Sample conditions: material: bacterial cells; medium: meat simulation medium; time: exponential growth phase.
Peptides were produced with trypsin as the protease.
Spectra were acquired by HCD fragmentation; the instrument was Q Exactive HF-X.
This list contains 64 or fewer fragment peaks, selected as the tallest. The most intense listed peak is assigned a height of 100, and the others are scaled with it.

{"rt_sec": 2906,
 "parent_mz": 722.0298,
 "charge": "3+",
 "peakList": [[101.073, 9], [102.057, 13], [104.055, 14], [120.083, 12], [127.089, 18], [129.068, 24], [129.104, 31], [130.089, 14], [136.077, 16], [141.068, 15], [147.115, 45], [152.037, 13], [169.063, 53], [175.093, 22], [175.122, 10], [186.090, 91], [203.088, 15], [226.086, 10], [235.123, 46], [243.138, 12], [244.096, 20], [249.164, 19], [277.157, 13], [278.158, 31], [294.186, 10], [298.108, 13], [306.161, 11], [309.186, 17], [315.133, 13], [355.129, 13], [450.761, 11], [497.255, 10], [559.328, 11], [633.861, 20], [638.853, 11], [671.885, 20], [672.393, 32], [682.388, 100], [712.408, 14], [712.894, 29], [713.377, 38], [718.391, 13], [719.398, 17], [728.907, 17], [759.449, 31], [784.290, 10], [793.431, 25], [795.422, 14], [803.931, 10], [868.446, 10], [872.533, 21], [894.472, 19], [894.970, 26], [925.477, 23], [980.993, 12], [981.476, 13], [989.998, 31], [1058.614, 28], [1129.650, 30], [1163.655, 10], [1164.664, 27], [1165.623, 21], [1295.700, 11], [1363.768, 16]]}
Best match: GQENEQDPHAWLSIQNGIK [very strong]
Calculated mass: 2163.0345 Da
Precursor error: +15.3 ppm
Explained intensity: 53%
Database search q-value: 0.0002
Protein's organism: Brochothrix thermosphacta
Observed mass: 2163.068 Da
Order not shown by the fragments: G1-Q2, N4-E5, Q6-D7, S13-I14, Q15-I18
Annotated peaks: y12++ at 682.388, b2 at 186.090, b2-NH3 at 169.063, internal-PH at 235.123, y1 at 147.115, y7 at 759.449, y17++ at 989.998, y1-H2O at 129.104, y10 at 1129.650, y9 at 1058.614, y16++ at 925.477, y8 at 872.533, y11++ at 633.861, internal-EN at 244.096, y12 at 1363.768, y1-NH3 at 130.089, y14-NH3++ at 795.422, b3 at 315.133, b3-NH3 at 298.108, immonium E at 102.057, y17-H2O++ at 980.993, y5 at 559.328, internal-PHA at 306.161, internal-EN-H2O at 226.086, b7-NH3 at 784.290, y14++ at 803.931, immonium Q at 101.073